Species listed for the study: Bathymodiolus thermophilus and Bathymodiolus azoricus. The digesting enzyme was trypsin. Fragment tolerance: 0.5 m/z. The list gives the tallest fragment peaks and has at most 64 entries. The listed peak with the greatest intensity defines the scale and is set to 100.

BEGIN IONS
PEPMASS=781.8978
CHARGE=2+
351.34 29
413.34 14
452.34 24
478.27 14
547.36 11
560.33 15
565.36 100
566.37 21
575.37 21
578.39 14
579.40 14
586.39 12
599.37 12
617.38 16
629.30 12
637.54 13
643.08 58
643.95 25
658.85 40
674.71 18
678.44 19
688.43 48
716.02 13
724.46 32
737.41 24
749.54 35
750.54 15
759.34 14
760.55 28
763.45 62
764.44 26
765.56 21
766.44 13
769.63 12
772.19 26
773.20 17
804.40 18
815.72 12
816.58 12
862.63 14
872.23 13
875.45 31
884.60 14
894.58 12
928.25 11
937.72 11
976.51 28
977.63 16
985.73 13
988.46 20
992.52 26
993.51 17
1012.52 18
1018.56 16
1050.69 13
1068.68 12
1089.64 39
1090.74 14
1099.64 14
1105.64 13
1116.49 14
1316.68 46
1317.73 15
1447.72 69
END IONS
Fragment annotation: 875.45 (y9); 988.46 (y10 +I); 575.37 (b6); 688.43 (b7 +I); 862.63 (b9 +SS); 1018.56 (b11 +GV); 1089.64 (b12 +A); 1316.68 (b14 +NI); 1447.72 (b15 +M); 547.36 (a6); 1090.74 (b12 isotope); 1317.73 (b14 isotope)
Proposed sequence: AVFDAAISSGVANIMP
Probability: 0.99
Competing matches: -
Modifications: none
Molecular formula: C69H111N17O22S
Precursor error: +0.0 ppm
Matched intensity: 24%
Cleavages seen: 7 of 15
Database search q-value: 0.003
Precursor neutral mass: 1561.781 Da
Order not shown by the fragments: A1-A6, G10-V11, N13-I14